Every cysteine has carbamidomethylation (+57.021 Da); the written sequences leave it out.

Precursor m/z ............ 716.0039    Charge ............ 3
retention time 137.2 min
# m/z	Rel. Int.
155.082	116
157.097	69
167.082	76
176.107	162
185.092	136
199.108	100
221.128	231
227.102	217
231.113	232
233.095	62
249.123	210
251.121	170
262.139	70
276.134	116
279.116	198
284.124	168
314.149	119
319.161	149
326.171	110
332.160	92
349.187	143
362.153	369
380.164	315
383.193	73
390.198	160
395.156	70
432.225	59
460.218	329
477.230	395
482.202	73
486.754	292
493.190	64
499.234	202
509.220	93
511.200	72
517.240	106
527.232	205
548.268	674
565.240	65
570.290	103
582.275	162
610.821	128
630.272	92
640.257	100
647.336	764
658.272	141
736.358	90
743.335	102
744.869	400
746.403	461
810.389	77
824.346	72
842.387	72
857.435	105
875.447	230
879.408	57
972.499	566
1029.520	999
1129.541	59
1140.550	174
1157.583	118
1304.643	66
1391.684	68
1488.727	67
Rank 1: FTMFMPSFQGPEVVASAGDK
Reliability: very strong, 99%
Mods: none | Calculated mass: 2144.9911 Da | Precursor error: -0.6 ppm | Matched intensity: 88% | Bonds covered: 17 of 19 | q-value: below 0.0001 | Taxon: Aquifex aeolicus | Order not fixed by the main ion series: F1-T2, D19-K20
Matched peaks: 155.08 = int(GP), 157.10 = int(PS-CO), 167.08 = int(PS-H2O), 185.09 = int(PS), 199.11 = int(PE-CO), 221.13 = a2+, 227.10 = int(PE), 231.11 = b2-H2O+, 233.10 = int(TM), 249.12 = b2+, 251.12 = int(MF-CO), 262.14 = y2+, 276.13 = int(FQ), 279.12 = int(MF), 284.12 = int(GPE), 314.15 = int(PSF-H2O), 319.16 = y3+, 326.17 = int(PEV), 332.16 = int(PSF), 362.15 = b3-H2O+, 380.16 = b3+, 383.19 = int(GPEV), 390.20 = y4+, 460.22 = int(PSFQ), 477.23 = y5+, 486.75 = y10++, 499.23 = a4+, 509.22 = b4-H2O+, 517.24 = int(PSFQG), 527.23 = b4+, 548.27 = y6+, 570.29 = y12-H2O++, 640.26 = b5-H2O+, 647.34 = y7+, 658.27 = b5+, 736.36 = y15-NH3++, 744.87 = y15++, 746.40 = y8+, 810.39 = y16++, 824.35 = b7-H2O+, 857.44 = y9-H2O+, 875.45 = y9+, 972.50 = y10+, 1029.52 = y11+, 1140.55 = y12-NH3+, 1157.58 = y12+, 1304.64 = y13+, 1391.68 = y14+, 1488.73 = y15+

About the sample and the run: Source species: Aquifex aeolicus. Conditions of this sample: strain: VF5; material: cells; medium: SME mineral medium with thiosulfate under H2/CO2; time: late exponential phase; extract: total protein extract (5% SDS), S-Trap digestion. Enzymatic digestion was performed using trypsin. Acquired on Q Exactive with HCD.